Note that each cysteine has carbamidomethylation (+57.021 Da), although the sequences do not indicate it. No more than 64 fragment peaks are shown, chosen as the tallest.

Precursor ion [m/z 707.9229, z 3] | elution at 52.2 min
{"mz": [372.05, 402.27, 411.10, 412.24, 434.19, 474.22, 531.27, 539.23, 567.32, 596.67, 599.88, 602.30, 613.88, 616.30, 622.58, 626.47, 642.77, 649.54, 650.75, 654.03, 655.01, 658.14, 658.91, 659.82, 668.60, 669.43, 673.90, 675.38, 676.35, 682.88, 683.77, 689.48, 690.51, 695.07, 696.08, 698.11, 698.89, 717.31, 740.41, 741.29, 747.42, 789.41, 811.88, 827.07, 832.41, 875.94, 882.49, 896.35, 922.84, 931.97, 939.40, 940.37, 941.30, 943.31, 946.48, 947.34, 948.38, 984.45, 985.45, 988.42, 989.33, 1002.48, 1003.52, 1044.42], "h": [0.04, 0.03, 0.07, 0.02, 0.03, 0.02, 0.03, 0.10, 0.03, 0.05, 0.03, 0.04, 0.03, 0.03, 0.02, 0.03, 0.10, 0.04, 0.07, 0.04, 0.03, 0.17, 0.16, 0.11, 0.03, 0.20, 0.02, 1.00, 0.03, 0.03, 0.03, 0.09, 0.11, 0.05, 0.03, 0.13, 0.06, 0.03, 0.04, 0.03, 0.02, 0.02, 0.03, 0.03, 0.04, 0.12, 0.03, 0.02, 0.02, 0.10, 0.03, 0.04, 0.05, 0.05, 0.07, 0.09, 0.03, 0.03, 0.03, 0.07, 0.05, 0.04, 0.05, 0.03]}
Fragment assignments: 372.05 b3, 402.27 y4, 531.27 y5, 539.23 b10-H3PO4++ or y10++, 602.30 y6, 675.38 prec-H3PO4+++, 717.31 y7, 832.41 y8, 875.94 y16++, 931.97 b17++, 947.34 y9
What it could be:
#1 DQQPS[+79.9663]GS[+79.9663]EGEDDDAEAALK [0.99]
Formula: C77H122N22O44P2
Precursor mass error: +0.4 ppm
Backbone bonds with an ion: 8 of 18
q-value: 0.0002
From protein: THUMP domain-containing protein 1 (Thumpd1, Q99J36)
Measured neutral mass: 2120.747 Da

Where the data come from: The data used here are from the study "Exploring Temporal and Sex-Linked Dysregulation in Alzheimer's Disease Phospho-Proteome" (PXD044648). Species: Mus musculus. Conditions of this sample: material: hippocampus; time: 9 months of age; extract: TiO2-enriched phosphopeptides. Proteolytic enzyme: trypsin. Run on LTQ Orbitrap Elite, fragmented with CID. Fragments were measured at unit resolution, so match them within 0.5 m/z.